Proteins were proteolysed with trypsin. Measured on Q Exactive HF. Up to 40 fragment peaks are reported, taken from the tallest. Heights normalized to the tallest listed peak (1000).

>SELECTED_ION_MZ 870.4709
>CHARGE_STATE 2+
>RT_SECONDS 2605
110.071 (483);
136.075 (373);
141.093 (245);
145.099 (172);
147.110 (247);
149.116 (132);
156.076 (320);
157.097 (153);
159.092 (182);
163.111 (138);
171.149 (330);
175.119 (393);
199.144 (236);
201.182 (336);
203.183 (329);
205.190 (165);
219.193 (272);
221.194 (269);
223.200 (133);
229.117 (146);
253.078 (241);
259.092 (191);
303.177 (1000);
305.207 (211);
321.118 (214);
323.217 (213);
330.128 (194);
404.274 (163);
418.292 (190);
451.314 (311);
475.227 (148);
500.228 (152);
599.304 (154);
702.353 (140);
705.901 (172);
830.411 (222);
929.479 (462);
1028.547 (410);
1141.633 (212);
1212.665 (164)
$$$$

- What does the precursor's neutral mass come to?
  M = (m/z − 1.00728) × 2 = 1738.927 Da.

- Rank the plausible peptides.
  VVEEAALVVQNIGDQR, 99%

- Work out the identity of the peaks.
  175.12 y1 | 303.18 y2 | 475.23 y4 | 702.35 y6 | 830.41 y7 | 929.48 y8 | 1028.55 y9 | 1141.63 y10 | 1212.67 y11 | 199.14 b2 | 599.30 b6 | 171.15 a2 | 330.13 int. EEA

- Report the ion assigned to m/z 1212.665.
  m/z 1212.665 is identified as y11, representing the last 11 residues (ALVVQNIGDQR), charge 1+.

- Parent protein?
  Zinc finger RNA-binding protein (C7M84_023410, A0A3R7Q1B7), residues 130 to 145.

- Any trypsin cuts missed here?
  No missed sites.

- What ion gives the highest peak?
  At m/z 303.177: y2, corresponding to the last 2 residues (QR), charge 1+.